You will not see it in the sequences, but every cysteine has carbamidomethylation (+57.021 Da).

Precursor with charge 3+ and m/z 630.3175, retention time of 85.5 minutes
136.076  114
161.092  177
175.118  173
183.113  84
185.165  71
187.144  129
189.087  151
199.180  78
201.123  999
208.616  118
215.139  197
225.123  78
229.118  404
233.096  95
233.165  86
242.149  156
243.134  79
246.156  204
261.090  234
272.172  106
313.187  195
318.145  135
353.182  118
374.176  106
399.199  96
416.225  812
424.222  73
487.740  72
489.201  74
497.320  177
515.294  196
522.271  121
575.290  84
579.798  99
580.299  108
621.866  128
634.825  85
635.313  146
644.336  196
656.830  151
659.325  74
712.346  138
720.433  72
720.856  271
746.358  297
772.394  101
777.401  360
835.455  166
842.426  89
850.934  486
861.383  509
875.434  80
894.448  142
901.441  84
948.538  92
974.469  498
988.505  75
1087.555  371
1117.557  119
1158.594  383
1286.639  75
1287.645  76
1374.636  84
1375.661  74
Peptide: no confident match
Measured neutral mass: 1887.931 Da

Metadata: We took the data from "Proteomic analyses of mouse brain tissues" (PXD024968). Sample organism: Mus musculus. Protein digestion was performed with trypsin. Fragmentation by HCD; spectra measured on Q Exactive HF.